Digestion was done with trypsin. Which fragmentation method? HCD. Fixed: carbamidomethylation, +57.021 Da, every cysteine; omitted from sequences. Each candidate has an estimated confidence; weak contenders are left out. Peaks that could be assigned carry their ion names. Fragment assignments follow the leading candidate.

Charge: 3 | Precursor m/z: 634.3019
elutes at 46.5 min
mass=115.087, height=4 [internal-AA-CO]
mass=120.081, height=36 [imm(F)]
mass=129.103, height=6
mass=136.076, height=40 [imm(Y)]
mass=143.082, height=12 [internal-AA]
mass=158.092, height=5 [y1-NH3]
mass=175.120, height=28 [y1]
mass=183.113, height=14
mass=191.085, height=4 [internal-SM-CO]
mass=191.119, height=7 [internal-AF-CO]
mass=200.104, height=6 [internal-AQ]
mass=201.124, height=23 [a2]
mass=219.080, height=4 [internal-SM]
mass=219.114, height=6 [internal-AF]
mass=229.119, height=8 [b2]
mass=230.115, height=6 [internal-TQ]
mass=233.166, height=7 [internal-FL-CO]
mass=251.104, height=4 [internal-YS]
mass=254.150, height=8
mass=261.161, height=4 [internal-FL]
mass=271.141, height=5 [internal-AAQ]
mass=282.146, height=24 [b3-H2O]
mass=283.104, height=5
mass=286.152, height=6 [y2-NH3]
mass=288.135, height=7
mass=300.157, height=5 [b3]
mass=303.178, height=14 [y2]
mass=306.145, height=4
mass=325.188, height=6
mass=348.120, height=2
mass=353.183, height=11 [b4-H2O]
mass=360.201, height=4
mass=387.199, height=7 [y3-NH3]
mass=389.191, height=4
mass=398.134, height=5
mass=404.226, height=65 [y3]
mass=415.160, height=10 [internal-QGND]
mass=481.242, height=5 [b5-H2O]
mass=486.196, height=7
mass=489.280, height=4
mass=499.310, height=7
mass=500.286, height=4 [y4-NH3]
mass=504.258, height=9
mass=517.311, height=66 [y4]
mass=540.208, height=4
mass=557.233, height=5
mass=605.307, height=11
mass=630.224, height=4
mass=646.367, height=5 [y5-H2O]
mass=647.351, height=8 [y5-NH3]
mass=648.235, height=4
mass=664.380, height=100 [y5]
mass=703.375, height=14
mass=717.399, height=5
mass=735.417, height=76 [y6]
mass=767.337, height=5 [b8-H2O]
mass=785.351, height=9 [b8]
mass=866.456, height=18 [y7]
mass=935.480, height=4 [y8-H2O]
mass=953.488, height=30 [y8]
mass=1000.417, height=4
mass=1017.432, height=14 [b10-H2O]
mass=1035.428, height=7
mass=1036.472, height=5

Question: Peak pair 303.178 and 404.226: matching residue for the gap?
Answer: The residue mass of threonine (T) is 101.048, which matches the gap of 101.048.

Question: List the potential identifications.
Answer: EVAAQGNDYSMAFLTQR (almost certain)

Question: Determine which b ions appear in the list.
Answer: b2, b3 and b8.

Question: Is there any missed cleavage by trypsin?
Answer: Count: 0.

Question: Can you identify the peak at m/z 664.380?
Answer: The ion observed at m/z 664.380 is y5. It represents the last 5 residues (FLTQR), charge 1+.

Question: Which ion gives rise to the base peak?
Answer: m/z 664.380 is due to y5, that is, the last 5 residues (FLTQR), charge 1+.